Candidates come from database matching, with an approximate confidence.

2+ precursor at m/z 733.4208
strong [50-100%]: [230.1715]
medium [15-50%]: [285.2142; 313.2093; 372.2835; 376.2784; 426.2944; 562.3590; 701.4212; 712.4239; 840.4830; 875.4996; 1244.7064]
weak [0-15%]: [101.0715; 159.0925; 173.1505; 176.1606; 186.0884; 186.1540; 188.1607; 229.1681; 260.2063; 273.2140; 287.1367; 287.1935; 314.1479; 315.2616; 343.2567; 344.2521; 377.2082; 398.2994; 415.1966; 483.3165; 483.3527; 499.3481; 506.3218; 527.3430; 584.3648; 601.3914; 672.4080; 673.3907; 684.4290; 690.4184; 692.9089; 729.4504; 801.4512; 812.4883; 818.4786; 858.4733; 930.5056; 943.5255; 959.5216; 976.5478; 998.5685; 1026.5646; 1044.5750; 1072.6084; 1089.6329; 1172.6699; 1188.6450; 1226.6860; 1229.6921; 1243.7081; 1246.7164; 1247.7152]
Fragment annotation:
- y1, 376.28
- y2, 562.36
- y3, 690.42
- y4, 818.48
- y5, 875.50
- y6, 976.55
- y7, 1089.63
- b1, 377.21
- y3-H2O, 672.41
- y3-NH3, 673.39
- y4-NH3, 801.45
- y5-NH3, 858.47
- y6-NH3, 959.52
- y7-NH3, 1072.61
- b2-CH4SO, 426.29
- b3-CH4SO, 527.34
- b4-CH4SO, 584.36
- b5-CH4SO, 712.42
- b6-CH4SO, 840.48
- b7-CH4SO, 1026.56
- prec-CH4SO 2+, 701.42
- internal-TGQ, 287.14
- internal-GQQ, 314.15
- internal-TGQQ, 415.20
- imm(Q), 101.07
- imm(W), 159.09
- intact tag, 230.17
Peptide: [+229.1629]-M[+15.9949]ITGQQWK[+229.1629] [0.99]
PTMs: a TMT 6/10/11-plex tag on the N-terminus, oxidation on M1 and a TMT 6/10/11-plex tag on K8; Chemical formula: C60[13C]8H110N14[15N]2O17S; Calculated monoisotopic mass: 1464.8165 Da; Matched intensity: 58%; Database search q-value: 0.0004; Protein's organism: Desulfitobacterium hafniense; Precursor neutral mass: 1464.827 Da

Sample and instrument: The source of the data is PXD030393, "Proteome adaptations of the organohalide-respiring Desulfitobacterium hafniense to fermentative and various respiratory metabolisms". Taxonomy: Desulfitobacterium hafniense DCB-2. The proteins were cleaved with trypsin. Fragmentation by HCD; spectra measured on Orbitrap Fusion Lumos.